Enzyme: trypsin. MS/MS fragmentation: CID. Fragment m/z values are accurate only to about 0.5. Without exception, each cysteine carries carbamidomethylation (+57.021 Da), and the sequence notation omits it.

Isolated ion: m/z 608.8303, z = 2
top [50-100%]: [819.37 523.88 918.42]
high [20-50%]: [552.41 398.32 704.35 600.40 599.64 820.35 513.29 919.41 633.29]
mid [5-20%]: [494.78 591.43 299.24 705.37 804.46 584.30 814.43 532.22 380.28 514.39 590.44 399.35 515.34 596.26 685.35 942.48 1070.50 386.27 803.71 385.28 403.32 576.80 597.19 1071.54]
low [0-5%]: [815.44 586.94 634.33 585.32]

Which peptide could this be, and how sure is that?
1. LGKVDATEQQK - 0.99

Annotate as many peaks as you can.
299.24 b3 | 380.28 b4-H2O | 385.28 y3-H2O | 386.27 y3-NH3 | 398.32 b4 | 399.35 b4 iso1 | 403.32 y3 | 513.29 b5 | 514.39 b5 iso1 | 523.88 y9^2+ | 532.22 y4 | 552.41 y10^2+ | 584.30 b6 | 585.32 b6 iso1 | 599.64 p-H2O^2+ | 633.29 y5 | 634.33 y5 iso1 | 685.35 b7 | 704.35 y6 | 705.37 y6 iso1 | 814.43 b8 | 815.44 b8 iso1 | 819.37 y7 | 820.35 y7 iso1 | 918.42 y8 | 919.41 y8 iso1 | 942.48 b9 | 1070.50 b10 | 1071.54 b10 iso1

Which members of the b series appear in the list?
b3, b4, b5, b6, b7, b8, b9 and b10.

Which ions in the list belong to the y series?
y3, y4, y5, y6, y7, y8, y9 and y10.

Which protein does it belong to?
Protein disulfide-isomerase (CGI_10026048, K1Q6X5), residues 77 to 87 (other genes whose proteins hold it: 7).

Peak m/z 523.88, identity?
For m/z 523.88, the assignment is y9^2+: the last 9 residues (KVDATEQQK), charge 2+.